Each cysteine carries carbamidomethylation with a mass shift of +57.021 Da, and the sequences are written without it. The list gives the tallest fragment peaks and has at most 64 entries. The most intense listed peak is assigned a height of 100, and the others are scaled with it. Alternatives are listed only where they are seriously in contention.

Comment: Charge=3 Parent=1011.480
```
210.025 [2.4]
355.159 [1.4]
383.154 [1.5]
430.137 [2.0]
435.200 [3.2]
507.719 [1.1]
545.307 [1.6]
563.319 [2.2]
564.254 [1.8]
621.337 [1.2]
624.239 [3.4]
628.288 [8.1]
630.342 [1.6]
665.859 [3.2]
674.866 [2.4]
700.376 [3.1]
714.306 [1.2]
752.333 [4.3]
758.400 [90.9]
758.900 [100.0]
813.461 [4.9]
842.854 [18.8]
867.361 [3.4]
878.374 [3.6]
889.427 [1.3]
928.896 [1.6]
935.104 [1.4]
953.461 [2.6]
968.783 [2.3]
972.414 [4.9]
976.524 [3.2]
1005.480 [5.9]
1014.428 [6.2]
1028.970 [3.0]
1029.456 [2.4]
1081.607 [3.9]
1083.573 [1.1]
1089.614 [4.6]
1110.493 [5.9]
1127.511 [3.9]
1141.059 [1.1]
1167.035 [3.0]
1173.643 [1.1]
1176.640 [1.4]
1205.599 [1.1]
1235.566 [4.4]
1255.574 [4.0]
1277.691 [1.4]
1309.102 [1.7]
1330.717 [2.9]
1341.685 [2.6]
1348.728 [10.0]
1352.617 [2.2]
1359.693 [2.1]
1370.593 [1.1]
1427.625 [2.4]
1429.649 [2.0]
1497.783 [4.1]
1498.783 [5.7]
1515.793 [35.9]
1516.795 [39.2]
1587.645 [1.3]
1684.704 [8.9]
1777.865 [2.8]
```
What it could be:
1) KTVSFHLYISTAPCGDGALFDKSCSDR [near certain]
Mods: only the fixed ones
Elemental formula: C131H202N36O43S2
Explained intensity: 35%
Backbone bonds with an ion: 22 of 26
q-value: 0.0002
Neutral mass: 3031.418 Da
Order taken from the database: G17-A18, S23-D26
Labelled peaks: 430.137: PCGD internal | 507.719: y8++ | 545.307: b9++ | 563.319: b5 | 564.254: y9++ | 624.239: y5 | 628.288: y11++ | 630.342: b11-H2O++ | 665.859: b12-H2O++ | 674.866: b12++ | 700.376: b6 | 714.306: y13++ | 752.333: y6 | 813.461: b7 | 842.854: y15++ | 867.361: y7 | 878.374: y16++ | 889.427: b16++ | 928.896: y17++ | 935.104: y25+++ | 953.461: b18++ | 968.783: y26+++ | 972.414: y18++ | 976.524: b8 | 1005.480: p-H2O+++ | 1014.428: y8 | 1089.614: b9 | 1110.493: y20++ | 1127.511: y9 | 1141.059: b21++ | 1167.035: y21++ | 1176.640: b10 | 1235.566: y22++ | 1255.574: y11 | 1277.691: b11 | 1309.102: y23++ | 1330.717: b12-H2O | 1348.728: b12 | 1352.617: y24++ | 1370.593: y12 | 1427.625: y13 | 1429.649: b26++ | 1587.645: y14 | 1684.704: y15 | 1777.865: b16

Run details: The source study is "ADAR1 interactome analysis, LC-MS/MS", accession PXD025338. Taxonomy: Homo sapiens. Recorded for this sample: strain: HEK-293T; material: cells. Cleavage enzyme: trypsin. Run on Q Exactive, fragmented with HCD.